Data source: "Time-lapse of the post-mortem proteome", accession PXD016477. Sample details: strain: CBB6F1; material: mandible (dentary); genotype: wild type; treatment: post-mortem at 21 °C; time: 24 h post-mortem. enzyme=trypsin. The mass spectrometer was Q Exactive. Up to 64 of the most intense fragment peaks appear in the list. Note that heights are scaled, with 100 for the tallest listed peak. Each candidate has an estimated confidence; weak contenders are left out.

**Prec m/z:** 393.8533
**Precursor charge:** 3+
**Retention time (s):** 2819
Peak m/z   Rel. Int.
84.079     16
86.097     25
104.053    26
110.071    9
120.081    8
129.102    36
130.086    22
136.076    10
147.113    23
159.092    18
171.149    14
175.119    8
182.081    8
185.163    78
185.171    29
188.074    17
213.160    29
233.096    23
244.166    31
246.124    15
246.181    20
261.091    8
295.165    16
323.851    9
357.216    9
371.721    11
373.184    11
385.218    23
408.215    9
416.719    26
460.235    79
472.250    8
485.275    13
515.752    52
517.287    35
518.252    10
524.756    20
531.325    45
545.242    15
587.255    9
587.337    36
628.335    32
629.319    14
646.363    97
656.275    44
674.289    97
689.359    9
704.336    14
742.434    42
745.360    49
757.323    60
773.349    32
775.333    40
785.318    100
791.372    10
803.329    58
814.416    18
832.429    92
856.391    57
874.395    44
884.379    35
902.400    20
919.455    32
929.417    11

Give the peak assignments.
mz,ion
147.113,y1
246.181,y2
531.325,y4
832.429,y6
416.719,y6++
919.455,y7
460.235,y7++
524.756,y8++
261.091,b2
129.102,y1-H2O
130.086,y1-NH3
357.216,y3-H2O
628.335,y5-H2O
629.319,y5-NH3
814.416,y6-H2O
515.752,y8-H2O++
233.096,a2
385.218,internal-REV
545.242,internal-SWDR
587.255,internal-WDRE
104.053,immonium M
159.092,immonium W

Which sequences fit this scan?
MESWDREVK (almost certain)

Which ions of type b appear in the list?
b2.

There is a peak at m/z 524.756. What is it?
The ion observed at m/z 524.756 is y8++. It represents the last 8 residues (ESWDREVK), charge 2+.

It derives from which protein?
NADH dehydrogenase [ubiquinone] 1 beta subcomplex subunit 9 (Ndufb9, Q9CQJ8), residues 130 to 138.

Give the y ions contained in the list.
y1, y2, y4, y6, y7 and y8.